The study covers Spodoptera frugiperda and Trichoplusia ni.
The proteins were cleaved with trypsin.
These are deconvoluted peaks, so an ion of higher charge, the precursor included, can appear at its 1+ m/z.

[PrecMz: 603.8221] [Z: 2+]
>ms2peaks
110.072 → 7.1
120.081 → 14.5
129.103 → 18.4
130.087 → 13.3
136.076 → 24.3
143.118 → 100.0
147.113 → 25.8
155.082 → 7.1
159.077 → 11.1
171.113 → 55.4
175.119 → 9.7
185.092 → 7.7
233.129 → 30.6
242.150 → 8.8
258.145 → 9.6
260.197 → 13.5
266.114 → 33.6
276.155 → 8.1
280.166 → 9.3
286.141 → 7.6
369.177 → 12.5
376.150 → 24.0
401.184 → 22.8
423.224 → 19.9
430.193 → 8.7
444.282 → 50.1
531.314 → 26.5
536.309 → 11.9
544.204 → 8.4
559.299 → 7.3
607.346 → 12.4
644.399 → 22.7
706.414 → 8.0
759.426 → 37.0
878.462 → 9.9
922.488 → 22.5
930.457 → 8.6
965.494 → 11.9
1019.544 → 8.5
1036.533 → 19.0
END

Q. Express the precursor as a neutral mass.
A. A neutral mass of 1205.630 Da follows from (m/z − 1.00728) × 2.

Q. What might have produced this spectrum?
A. AVASGDVALFEK (prob. 99%)

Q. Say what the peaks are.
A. 143.118 a2+, 171.113 b2+, 147.113 y1+, 423.224 y3+, 1036.533 y10+, 129.103 y1-H2O+, 120.081 imm. F, 130.087 y1-NH3+, 607.346 y5+, 536.309 y4+, 965.494 y9+, 159.077 int AS, 878.462 y8+, 258.145 y2-H2O+, 242.150 b3+, 276.155 y2+, 706.414 y6+, 286.141 int DVA, 559.299 y11-H2O++